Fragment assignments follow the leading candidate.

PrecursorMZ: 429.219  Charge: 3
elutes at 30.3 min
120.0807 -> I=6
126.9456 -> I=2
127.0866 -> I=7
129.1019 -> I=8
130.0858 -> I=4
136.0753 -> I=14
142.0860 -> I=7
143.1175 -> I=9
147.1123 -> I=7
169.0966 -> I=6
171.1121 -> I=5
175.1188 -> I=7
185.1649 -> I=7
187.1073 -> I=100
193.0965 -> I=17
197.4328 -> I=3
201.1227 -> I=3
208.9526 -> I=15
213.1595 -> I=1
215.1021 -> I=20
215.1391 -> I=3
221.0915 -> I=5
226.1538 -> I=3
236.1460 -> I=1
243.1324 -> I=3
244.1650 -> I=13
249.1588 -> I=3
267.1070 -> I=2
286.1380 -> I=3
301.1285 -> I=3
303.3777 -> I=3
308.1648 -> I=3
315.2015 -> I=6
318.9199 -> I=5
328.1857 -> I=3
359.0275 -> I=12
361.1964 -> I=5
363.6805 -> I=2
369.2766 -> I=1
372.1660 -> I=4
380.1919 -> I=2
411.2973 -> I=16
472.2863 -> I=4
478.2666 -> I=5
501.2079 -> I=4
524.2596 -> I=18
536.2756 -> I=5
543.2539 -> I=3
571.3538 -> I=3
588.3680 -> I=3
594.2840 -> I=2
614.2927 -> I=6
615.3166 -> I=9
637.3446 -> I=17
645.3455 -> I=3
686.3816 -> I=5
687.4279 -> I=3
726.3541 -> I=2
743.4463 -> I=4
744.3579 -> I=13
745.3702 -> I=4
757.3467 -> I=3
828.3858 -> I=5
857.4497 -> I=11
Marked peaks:
y1-H2O	129.10
y1-NH3	130.09
immonium Y	136.08
y1	147.11
internal AP	169.10
internal VI-CO	185.16
a2	187.11
internal VI	213.16
b2	215.10
internal IE-CO	215.14
y2-H2O	226.15
internal IE	243.13
y2	244.17
internal EH	267.11
internal HY	301.13
y5(2+)	308.16
y3	315.20
internal DVI	328.19
y6-H2O(2+)	363.68
internal HYA	372.17
internal IEH	380.19
y4	478.27
internal EHYA	501.21
y9(2+)	536.28
internal IEHY	543.25
y5	615.32
y6-H2O	726.35
y6	744.36
y7	857.45
Best match: DVDVIEHYAPK (0.99)
PTMs: none
Matched intensity: 55%
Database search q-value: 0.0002
Stretches of unproven order: D1-V2, D3-V4

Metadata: Digestion: trypsin. Fragmentation technique: HCD.